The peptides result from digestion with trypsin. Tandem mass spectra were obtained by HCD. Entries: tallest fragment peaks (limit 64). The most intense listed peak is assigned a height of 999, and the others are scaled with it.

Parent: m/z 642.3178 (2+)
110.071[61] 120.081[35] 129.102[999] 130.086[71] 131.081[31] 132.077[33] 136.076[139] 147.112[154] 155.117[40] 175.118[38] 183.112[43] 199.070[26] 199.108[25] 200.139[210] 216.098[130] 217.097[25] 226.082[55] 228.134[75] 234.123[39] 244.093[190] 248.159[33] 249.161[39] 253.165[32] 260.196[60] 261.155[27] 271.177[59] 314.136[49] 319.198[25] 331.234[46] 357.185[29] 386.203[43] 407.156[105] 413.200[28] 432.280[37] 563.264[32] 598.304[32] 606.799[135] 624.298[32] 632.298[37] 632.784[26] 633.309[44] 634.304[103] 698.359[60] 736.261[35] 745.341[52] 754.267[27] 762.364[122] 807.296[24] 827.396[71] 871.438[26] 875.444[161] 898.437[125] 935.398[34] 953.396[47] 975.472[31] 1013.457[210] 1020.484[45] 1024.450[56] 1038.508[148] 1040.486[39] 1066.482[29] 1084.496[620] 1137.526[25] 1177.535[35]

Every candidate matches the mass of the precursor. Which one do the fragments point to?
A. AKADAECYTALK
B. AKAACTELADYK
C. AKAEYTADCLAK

AKADAECYTALK, listed as A. For the b and y ions, the match counts are 16 for A, 7 for B and 10 for C.

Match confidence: near certain
Marked peaks: 129.102 -> y1-H2O, 130.086 -> y1-NH3, 136.076 -> immonium Y, 147.112 -> y1, 183.112 -> b2-NH3, 200.139 -> b2, 253.165 -> b3-H2O, 260.196 -> y2, 271.177 -> b3, 331.234 -> y3, 386.203 -> b4, 432.280 -> y4, 606.799 -> y11++, 633.309 -> p-H2O++, 698.359 -> y6, 827.396 -> y7, 898.437 -> y8, 935.398 -> b9-H2O, 953.396 -> b9, 1013.457 -> y9, 1024.450 -> b10, 1066.482 -> y10-H2O, 1084.496 -> y10, 1137.526 -> b11